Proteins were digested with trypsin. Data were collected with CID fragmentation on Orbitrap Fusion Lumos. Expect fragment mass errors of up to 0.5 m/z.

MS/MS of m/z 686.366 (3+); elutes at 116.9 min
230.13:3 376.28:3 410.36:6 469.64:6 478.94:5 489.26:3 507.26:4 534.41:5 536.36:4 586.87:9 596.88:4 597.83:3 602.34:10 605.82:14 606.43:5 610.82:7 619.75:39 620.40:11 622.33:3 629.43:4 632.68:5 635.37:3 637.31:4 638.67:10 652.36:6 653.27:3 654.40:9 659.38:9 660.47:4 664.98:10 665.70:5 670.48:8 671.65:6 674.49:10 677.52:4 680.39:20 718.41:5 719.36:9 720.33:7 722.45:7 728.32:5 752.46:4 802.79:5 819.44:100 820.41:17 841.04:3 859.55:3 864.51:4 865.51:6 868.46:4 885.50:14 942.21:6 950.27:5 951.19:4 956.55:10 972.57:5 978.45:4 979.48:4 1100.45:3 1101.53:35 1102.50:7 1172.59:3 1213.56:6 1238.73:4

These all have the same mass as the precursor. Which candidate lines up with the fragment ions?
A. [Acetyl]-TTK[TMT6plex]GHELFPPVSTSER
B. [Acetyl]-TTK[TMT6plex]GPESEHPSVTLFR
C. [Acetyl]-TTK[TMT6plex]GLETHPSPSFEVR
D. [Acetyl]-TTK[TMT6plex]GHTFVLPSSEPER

Candidate B. b and y ions matched to peaks: 4 for A, 19 for B, 5 for C and 6 for D.

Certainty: high
What each peak is:
- y4, 536.36
- y5, 635.37
- y6, 722.45
- y7, 819.44
- y7++, 410.36
- y8, 956.55
- y8++, 478.94
- y10, 1172.59
- y10++, 586.87
- y13++, 728.32
- y15+++, 638.67
- b3, 602.34
- b4, 659.38
- b6, 885.50
- b7, 972.57
- b8, 1101.53
- b9, 1238.73
- b9++, 619.75
- b15++, 942.21
- y13-H2O++, 719.36
- precursor-H2O+++, 680.39
- b4 13C, 660.47
- y7 13C, 820.41
- b8 13C, 1102.50